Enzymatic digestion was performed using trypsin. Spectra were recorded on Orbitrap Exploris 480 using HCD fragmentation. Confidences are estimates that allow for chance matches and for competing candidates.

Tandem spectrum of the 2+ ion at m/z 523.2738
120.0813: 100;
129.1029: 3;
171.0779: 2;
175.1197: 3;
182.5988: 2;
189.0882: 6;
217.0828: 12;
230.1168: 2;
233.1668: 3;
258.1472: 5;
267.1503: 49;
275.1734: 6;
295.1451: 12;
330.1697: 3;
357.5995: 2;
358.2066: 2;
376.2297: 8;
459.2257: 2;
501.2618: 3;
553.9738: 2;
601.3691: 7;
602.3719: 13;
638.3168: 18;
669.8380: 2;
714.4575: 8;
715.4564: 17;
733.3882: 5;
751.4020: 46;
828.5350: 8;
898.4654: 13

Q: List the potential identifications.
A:
1) FFLDFTQK - 98%

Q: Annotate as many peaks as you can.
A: immonium F at 120.0813 | y1-H2O at 129.1029 | y2-NH3 at 258.1472 | a2 at 267.1503 | y2 at 275.1734 | b2 at 295.1451 | y3-H2O at 358.2066 | y5 at 638.3168 | y6-H2O at 733.3882 | y6 at 751.4020 | y7 at 898.4654

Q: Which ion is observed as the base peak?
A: The peak at m/z 120.0813 belongs to immonium F, i.e. the immonium ion of phenylalanine.

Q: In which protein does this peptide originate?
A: NADH-quinone oxidoreductase subunit F (GFC01_06635, A0A6N7IQZ9, Desulfofundulus thermobenzoicus), residues 469 to 476 (not unique: other genes encoding it, 1).

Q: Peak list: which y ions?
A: y2, y5, y6 and y7.

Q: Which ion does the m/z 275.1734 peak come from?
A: m/z 275.1734 is due to y2, that is, the last 2 residues (QK), charge 1+.